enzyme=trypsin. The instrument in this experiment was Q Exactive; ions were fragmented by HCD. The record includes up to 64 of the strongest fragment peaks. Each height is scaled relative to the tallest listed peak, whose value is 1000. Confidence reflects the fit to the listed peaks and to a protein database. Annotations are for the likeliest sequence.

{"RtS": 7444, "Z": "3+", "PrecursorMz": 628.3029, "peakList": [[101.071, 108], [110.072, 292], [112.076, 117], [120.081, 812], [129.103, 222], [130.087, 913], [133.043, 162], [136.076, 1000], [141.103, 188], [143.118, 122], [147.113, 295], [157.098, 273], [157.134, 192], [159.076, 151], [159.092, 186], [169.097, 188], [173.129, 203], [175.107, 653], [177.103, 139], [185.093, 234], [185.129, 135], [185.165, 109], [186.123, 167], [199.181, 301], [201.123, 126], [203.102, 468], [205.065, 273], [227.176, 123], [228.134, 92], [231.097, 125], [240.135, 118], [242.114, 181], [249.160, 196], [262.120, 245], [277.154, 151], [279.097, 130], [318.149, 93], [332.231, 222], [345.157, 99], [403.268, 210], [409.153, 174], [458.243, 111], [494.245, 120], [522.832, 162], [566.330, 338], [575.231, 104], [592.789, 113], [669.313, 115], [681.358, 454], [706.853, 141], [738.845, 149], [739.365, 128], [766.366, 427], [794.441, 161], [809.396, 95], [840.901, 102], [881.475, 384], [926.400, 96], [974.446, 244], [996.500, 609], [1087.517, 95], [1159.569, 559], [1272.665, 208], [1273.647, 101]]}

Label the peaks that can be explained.
120.081 = F immonium, 129.103 = y1-H2O, 130.087 = y1-NH3, 136.076 = Y immonium, 147.113 = y1, 159.076 = internal TG, 173.129 = internal SL-CO, 175.107 = a2, 185.093 = b2-H2O, 201.123 = internal SL, 203.102 = b2, 205.065 = internal GM[+15.9949], 242.114 = b3-H2O, 249.160 = internal IY-CO, 262.120 = internal GFG, 277.154 = internal IY, 279.097 = internal YD, 318.149 = internal GM[+15.9949]I, 332.231 = y2, 403.268 = y3, 409.153 = internal GFGM[+15.9949], 566.330 = y4, 681.358 = y5, 794.441 = y6, 840.901 = y14++, 881.475 = y7, 996.500 = y8, 1159.569 = y9

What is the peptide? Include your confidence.
TTGFGM[+15.9949]IYDSLDYAK[+57.0215]K, 0.90

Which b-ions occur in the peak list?
b2.

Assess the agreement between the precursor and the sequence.
That is an error of +2.7 ppm, since the calculated m/z is 628.3012.

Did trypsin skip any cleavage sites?
Missed sites: 0.